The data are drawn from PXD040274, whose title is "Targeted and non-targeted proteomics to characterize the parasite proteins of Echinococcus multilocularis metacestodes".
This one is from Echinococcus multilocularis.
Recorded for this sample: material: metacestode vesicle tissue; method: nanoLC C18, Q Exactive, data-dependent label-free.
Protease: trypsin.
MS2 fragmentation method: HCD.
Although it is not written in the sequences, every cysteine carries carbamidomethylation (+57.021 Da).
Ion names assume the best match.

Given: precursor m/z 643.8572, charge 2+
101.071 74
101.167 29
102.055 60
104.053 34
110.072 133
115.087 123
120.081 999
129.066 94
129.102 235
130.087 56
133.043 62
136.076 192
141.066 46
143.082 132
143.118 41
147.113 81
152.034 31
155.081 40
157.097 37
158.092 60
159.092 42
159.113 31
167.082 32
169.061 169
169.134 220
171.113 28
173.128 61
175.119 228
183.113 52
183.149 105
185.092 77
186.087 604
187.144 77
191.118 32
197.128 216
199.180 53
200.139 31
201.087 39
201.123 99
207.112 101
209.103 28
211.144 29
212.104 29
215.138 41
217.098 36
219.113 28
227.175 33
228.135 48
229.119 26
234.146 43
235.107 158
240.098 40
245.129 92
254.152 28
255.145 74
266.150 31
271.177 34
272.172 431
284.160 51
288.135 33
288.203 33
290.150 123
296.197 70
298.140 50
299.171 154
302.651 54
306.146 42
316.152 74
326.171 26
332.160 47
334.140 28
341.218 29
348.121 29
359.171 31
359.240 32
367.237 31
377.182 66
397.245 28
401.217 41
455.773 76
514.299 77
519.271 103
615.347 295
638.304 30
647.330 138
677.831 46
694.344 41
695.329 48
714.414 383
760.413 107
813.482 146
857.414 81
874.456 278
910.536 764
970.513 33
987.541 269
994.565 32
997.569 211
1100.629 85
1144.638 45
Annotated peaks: y1 +R = 175.12, y2 +P = 272.17, y3 +E = 401.22, y4 +L = 514.30, y5 +T = 615.35, y6 +V = 714.41, y7 +V = 813.48, y8 +P = 910.54, y8^2 = 455.77, y9 +S = 997.57, y10 +F = 1144.64, b2 +AA = 143.08, b3 +F = 290.15, b4 +S = 377.18, y1-NH3 = 158.09, y2-NH3 = 255.15, b4-H2O = 359.17, a2 = 115.09, internal SP-CO = 157.10, internal SP-H2O = 167.08, internal PV-CO = 169.13, internal VT-CO = 173.13, internal VT-H2O = 183.11, internal SP = 185.09, internal TL-CO = 187.14, internal AF-CO = 191.12, internal PV = 197.13, internal VT = 201.12, internal FS-CO = 207.11, internal TL = 215.14, internal FS-H2O = 217.10, internal AF = 219.11, internal FS = 235.11, internal SPV-H2O = 266.15, internal SPV = 284.16, internal AFS-H2O = 288.14, internal PVV = 296.20, internal AFS = 306.15, internal FSP = 332.16, internal PVVT = 397.25, imm(E) = 102.06, imm(F) = 120.08
Possible sequences:
* AAFSPVVTLEPR [firm]
Precursor error: -2.5 ppm | Matched intensity: 57% | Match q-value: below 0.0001 | Protein match: Ankyrin 23:unc44 (EmuJ_000467200, A0A068XYE0) | Location: 1178-1189 | Taxon: Echinococcus multilocularis